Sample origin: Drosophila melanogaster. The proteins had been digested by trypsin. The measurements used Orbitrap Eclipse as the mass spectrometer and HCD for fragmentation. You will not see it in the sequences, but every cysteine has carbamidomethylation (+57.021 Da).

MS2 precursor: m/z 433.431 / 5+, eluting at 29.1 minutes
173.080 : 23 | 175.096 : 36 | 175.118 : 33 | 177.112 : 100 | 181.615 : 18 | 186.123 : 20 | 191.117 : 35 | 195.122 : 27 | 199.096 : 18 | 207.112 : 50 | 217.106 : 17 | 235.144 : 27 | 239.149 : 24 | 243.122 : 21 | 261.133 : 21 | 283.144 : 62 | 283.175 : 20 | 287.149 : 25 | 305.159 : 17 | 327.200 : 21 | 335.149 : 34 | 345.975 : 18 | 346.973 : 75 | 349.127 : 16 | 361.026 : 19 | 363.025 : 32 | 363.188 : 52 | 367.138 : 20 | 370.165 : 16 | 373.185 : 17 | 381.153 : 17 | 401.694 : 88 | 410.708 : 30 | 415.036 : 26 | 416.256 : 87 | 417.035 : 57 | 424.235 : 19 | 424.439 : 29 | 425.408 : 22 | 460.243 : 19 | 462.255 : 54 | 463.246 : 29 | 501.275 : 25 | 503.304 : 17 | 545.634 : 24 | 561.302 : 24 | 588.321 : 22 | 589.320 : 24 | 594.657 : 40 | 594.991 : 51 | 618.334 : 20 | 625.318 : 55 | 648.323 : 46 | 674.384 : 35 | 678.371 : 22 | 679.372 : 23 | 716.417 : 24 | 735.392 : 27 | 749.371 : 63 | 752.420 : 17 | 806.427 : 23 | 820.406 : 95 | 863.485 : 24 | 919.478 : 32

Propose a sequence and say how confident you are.
- FYAFGRVFAGKVATGQKCR	high, 99%

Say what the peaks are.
[(175.118, "y1"), (283.144, "a2"), (335.149, "y2"), (410.708, "y7²⁺"), (460.243, "y8²⁺"), (463.246, "y3"), (545.634, "y15³⁺"), (588.321, "y11²⁺"), (594.657, "y16³⁺"), (594.991, "y16³⁺ M+1"), (618.334, "y17³⁺"), (648.323, "y5"), (749.371, "y6"), (820.406, "y7"), (919.478, "y8")]
Another precursor seems to contribute: KFLDGLYVSEK, charge 3, m/z 433.57; its peaks: y3 363.188, y4 462.255, b5 561.302, y5 625.318, b6 674.384